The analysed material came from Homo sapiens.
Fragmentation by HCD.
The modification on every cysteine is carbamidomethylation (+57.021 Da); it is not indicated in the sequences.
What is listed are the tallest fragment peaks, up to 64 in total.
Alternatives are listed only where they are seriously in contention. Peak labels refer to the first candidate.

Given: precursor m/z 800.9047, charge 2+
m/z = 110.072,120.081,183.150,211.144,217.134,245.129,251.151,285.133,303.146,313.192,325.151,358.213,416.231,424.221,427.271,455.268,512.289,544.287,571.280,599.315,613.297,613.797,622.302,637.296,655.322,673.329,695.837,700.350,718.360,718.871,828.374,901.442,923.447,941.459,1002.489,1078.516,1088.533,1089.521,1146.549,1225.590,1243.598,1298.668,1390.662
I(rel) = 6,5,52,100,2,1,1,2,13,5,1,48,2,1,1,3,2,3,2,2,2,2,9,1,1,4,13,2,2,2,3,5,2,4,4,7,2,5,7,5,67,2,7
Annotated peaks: imm(H) = 110.07; imm(F) = 120.08; a2 = 183.15; b2 = 211.14; int FP-CO = 217.13; int FP = 245.13; int LH = 251.15; y2-H2O = 285.13; y2 = 303.15; b3 = 358.21; y3 = 416.23; a4 = 427.27; b4 = 455.27; b5 = 512.29; y4 = 544.29; b6 = 599.32; y11-H2O(2+) = 613.30; y11-NH3(2+) = 613.80; y11(2+) = 622.30; y5-H2O = 655.32; y5 = 673.33; y12(2+) = 695.84; b13(2+) = 718.36; y7 = 901.44; y8 = 1002.49; y9 = 1089.52; y10 = 1146.55; y11-H2O = 1225.59; y11 = 1243.60; b12 = 1298.67; y12 = 1390.66
Peptide call: PLFPGSTVEEQLHF
Reliability: high
Close rivals: none close
Precursor mass error: +1.0 ppm | Matched intensity: 92% | Taxon: Homo sapiens